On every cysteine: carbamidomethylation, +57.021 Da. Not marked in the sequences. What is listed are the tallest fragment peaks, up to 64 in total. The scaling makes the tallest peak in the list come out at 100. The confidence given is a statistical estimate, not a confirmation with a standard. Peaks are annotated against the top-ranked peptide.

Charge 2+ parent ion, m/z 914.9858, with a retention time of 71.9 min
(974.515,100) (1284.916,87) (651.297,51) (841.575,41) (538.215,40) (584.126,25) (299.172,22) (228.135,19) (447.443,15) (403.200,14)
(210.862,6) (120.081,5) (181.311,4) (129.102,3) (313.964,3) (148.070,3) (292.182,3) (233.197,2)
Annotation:
y4	538.215
y5	651.297
y8	974.515
b2	228.135
b3	299.172
y1-H2O	129.102
Ranked matches:
1) VQALNTDIPIILACCK (very likely, 90%)
PTMs: only the fixed ones
Formula: C79H137N21O24S2
Monoisotopic mass: 1827.9587 Da
Error: -0.9 ppm
Bond coverage: 5 of 15
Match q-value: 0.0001
Protein: EF-hand domain-containing protein (CHLRE_08g375200v5, A0A2K3DHN4)
Protein positions: 103-118
Neutral mass: 1827.957 Da

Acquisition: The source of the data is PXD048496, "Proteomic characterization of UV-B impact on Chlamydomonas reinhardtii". The sample material stems from Chlamydomonas reinhardtii. Sample details: material: cells, membrane-enriched pellet; treatment: control (UV-B blocked); time: 16 h; medium: High Salt Medium. enzyme=trypsin. Data acquired on Q Exactive HF.